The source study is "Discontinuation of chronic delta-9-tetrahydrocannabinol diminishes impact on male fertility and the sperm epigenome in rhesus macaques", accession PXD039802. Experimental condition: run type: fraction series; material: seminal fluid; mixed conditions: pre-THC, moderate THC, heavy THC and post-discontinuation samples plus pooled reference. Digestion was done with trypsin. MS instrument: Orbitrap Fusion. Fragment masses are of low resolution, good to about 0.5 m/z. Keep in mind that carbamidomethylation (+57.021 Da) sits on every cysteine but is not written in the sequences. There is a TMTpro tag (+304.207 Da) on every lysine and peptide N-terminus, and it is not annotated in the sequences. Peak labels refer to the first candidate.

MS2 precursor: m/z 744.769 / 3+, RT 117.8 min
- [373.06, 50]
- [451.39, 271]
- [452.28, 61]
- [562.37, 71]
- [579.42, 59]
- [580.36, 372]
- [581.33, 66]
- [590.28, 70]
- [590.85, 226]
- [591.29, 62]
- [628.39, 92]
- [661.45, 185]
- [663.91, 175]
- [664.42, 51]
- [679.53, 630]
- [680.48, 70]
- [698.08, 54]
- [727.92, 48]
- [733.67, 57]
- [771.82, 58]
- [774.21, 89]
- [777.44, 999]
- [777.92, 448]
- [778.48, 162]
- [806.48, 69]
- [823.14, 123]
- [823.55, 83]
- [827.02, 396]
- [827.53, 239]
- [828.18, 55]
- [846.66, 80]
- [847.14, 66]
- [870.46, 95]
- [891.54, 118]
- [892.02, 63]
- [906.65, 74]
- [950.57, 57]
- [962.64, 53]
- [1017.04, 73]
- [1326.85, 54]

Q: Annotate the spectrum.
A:
451.39 y1 +K
580.36 y2 +E
679.53 y3 +V
906.65 y5 +QV
950.57 b6
628.39 b9 2+ +TFG
1326.85 b10 +A
663.91 b10 2+
727.92 b11 2+ +Q
777.44 b12 2+ +V
827.02 b13 2+ +V
562.37 y2-H2O
661.45 y3-H2O
590.85 b8-H2O 2+
581.33 y2 isotope
680.48 y3 isotope

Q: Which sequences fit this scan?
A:
  FVTVQATFGAQVVEK | 0.99

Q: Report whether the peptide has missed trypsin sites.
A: No site was missed.

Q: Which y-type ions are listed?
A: y1, y2, y3 and y5.

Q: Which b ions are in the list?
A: b6, b9, b10, b11, b12 and b13.